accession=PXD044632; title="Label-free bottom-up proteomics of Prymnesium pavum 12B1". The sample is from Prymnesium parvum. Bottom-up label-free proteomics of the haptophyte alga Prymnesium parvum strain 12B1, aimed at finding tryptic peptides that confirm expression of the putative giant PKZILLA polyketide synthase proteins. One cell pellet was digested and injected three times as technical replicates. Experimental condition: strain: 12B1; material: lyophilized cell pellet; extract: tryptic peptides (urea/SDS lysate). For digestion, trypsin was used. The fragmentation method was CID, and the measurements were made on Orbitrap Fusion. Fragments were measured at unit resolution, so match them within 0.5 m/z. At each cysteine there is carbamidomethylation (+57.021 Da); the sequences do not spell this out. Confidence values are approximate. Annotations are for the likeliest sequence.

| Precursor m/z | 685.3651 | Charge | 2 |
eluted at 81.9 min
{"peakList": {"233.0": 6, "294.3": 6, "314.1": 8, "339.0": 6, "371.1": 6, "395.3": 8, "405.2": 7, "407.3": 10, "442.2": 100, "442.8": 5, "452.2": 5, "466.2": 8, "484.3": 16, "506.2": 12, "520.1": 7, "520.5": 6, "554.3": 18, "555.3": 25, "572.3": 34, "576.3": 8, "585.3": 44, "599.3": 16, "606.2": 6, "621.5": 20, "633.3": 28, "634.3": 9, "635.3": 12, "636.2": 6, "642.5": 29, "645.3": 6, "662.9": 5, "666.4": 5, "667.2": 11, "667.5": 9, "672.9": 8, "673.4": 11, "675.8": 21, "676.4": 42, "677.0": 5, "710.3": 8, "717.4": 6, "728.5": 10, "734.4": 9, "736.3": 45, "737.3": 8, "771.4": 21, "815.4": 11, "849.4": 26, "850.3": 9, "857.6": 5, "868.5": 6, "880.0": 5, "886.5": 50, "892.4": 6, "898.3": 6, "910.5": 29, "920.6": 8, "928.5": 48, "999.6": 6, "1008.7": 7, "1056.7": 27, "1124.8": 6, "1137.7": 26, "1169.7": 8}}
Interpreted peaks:
y4	442.2
y5 +L	555.3
y6 +S	642.5
y7 +E	771.4
y8 +D	886.5
y9 +L	999.6
y10 +G	1056.7
y11 +L	1169.7
y11²⁺	585.3
b3 +AEL	314.1
b4 +G	371.1
b5 +L	484.3
b6 +D	599.3
b7 +E	728.5
b8 +S	815.4
b9 +L	928.5
y8-H2O	868.5
b5-H2O	466.2
b7-H2O	710.3
b9-H2O	910.5
p-H2O²⁺	676.4
Rank 1: AELGLDESLPVAR 99%
Formula: C59H100N16O21
Theoretical neutral mass: 1368.7249 Da
Error: -6.7 ppm
Matched intensity: 52%
Bond coverage: 8 of 12
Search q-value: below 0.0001
From protein: ABC transporter domain-containing protein (AB1Y20_022863, A0AB34JEY9)
Organism: Prymnesium parvum